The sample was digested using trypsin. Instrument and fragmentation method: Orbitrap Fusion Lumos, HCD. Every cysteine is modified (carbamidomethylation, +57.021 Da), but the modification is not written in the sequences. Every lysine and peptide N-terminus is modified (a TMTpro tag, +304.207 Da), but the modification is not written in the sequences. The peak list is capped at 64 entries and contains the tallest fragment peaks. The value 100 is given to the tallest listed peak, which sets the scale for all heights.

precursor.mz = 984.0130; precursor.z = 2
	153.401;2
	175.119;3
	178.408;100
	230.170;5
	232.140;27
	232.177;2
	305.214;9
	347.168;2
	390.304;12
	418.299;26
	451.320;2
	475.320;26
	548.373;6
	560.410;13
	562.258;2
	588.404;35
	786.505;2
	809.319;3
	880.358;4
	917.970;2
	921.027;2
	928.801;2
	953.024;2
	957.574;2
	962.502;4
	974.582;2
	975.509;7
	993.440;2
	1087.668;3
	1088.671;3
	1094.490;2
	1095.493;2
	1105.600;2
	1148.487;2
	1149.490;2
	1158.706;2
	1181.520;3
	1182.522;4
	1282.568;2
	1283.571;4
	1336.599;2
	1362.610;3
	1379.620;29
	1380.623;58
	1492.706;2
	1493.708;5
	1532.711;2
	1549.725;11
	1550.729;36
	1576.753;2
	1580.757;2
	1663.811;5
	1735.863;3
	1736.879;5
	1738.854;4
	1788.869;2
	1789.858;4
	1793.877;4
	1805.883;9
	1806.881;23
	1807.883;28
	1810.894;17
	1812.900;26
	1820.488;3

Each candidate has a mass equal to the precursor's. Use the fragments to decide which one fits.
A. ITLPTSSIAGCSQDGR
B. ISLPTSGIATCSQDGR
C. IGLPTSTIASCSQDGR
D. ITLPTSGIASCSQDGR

C - IGLPTSTIASCSQDGR.

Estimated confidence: very high
Peak assignments:
* 588.404 = b3
* 1379.620 = y13
* 232.140 = y2
* 475.320 = b2
* 418.299 = b1
* 560.410 = a3
* 390.304 = a1
* 1549.725 = y15
* 305.214 = cleaved tag
* 880.358 = y8
* 809.319 = y7
* 175.119 = y1
* 1088.671 = b8 M+1
* 1087.668 = b8
* 1181.520 = y11
* 993.440 = y9
* 1158.706 = b9
* 1095.493 = y10 M+1
* 1492.706 = y14
* 562.258 = y5
* 1094.490 = y10
* 786.505 = b5
* 1282.568 = y12
* 1532.711 = y15-NH3
* 974.582 = b7
* 347.168 = y3